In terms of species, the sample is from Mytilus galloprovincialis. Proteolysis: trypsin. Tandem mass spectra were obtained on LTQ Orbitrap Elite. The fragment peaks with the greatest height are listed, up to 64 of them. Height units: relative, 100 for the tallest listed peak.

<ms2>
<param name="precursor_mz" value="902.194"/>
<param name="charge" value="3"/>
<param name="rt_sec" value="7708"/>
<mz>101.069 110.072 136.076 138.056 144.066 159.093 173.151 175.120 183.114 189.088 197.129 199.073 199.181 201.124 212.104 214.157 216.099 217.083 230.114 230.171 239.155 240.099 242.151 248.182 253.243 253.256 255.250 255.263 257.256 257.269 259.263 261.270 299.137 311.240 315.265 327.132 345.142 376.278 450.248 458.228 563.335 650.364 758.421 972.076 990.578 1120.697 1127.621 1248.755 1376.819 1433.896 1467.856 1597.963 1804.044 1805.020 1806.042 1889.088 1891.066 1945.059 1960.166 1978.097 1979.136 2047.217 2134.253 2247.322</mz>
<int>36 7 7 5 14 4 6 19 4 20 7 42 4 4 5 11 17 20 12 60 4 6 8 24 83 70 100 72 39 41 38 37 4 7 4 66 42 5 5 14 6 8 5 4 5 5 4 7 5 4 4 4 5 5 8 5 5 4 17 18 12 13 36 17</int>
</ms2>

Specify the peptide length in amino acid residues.
Residue count: 19.

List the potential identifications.
DTQLISSPEK[TMT6plex]QQLK[TMT6plex]SIFQR
ID confidence: 0.99
Competing matches: n/a

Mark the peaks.
327.132 (b3-H2O+), 230.171 (intact tag), 199.073 (b2-H2O+), 345.142 (b3+), 2134.253 (y14+), 189.088 (a2+), 217.083 (b2+), 175.120 (y1+), 1960.166 (y12+), 2247.322 (y15+), 458.228 (b4+), 2047.217 (y13+), 650.364 (y5+), 1248.755 (y8+), 563.335 (y4+), 1120.697 (y7+), 450.248 (y3+), 1376.819 (y9+), 972.076 (y12-NH3++)

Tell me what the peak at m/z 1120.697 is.
m/z 1120.697: y7+, the last 7 residues (LKSIFQR), charge 1+.

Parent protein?
Vitellogenin (MGAL_10B083961, A0A8B6F3S5), residues 1846 to 1864.

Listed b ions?
b2, b3 and b4.